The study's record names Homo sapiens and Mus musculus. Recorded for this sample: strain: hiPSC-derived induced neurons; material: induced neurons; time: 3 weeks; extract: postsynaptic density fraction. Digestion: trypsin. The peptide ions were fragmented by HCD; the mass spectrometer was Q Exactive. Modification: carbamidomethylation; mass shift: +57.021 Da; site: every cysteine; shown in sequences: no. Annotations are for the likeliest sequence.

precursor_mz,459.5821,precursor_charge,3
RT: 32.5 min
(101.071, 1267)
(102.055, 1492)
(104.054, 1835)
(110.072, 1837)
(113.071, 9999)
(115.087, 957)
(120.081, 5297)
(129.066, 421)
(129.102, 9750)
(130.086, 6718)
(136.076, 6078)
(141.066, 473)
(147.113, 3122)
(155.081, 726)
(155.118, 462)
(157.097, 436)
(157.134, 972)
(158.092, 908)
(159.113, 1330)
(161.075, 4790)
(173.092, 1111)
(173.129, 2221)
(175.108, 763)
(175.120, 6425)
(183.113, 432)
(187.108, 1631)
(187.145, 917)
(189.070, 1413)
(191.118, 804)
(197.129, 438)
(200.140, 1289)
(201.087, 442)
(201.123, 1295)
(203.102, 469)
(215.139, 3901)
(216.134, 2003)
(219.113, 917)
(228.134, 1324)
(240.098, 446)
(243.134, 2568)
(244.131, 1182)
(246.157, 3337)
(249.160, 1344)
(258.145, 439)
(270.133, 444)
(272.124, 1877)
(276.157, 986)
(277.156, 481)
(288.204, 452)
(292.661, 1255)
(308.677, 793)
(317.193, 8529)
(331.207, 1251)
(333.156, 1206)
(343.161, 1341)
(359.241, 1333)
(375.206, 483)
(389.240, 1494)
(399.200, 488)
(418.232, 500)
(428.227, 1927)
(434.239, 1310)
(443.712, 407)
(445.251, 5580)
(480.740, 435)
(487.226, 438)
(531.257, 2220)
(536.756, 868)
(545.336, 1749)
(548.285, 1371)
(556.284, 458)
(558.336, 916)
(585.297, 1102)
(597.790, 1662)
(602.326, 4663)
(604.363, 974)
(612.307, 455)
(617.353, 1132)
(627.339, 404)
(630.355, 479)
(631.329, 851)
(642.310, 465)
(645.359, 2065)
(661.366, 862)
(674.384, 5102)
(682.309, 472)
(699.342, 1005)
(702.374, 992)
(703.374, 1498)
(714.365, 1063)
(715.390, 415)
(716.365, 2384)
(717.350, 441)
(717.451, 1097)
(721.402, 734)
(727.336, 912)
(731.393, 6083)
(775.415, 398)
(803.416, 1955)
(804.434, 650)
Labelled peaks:
mz,ion
102.055,imm. E
129.102,y1-H2O
130.086,y1-NH3
147.113,y1
173.092,b3^2
216.134,b2
228.134,b4-H2O^2
258.145,y2-H2O
276.157,y2
585.297,b5-NH3
602.326,b5
674.384,y6
703.374,b6
775.415,y7
Candidates, best first:
- KSEKETAIDVEK (about even)
Neutral mass: 1375.724 Da